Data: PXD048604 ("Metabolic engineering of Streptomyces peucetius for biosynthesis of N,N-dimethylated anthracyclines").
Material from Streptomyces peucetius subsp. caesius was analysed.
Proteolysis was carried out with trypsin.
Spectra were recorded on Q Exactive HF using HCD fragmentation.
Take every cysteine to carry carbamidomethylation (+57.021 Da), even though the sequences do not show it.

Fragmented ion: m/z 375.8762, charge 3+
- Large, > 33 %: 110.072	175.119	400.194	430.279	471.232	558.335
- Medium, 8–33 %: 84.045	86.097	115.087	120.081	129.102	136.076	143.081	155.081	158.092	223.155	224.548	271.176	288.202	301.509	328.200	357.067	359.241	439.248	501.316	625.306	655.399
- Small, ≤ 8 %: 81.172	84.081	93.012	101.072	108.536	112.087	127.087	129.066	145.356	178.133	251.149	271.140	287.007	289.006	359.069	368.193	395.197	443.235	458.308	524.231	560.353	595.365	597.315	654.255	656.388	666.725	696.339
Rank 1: RGADAPGAAALR
Confidence in the match: confident, 99%
Modified residues: none | Molecular formula: C46H80N18O15 | Calculated monoisotopic mass: 1124.6051 Da | Precursor mass error: +1.5 ppm | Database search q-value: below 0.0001 | Stretches of unproven order: R1-D4
Interpreted peaks:
m/z 175.119: y1
m/z 288.202: y2
m/z 359.241: y3
m/z 430.279: y4
m/z 501.316: y5
m/z 558.335: y6
m/z 655.399: y7
m/z 328.200: y7++
m/z 400.194: b4
m/z 471.232: b5
m/z 625.306: b7
m/z 696.339: b8
m/z 158.092: y1-NH3
m/z 271.176: y2-NH3
m/z 443.235: a5
m/z 597.315: a7
m/z 101.072: int. GA-CO
m/z 115.087: int. AA-CO
m/z 127.087: int. PG-CO
m/z 129.066: int. GA
m/z 143.081: int. AA
m/z 155.081: int. PG
m/z 271.140: int. GAAA
m/z 368.193: int. PGAAA
m/z 86.097: imm L/I
m/z 112.087: imm R-NH3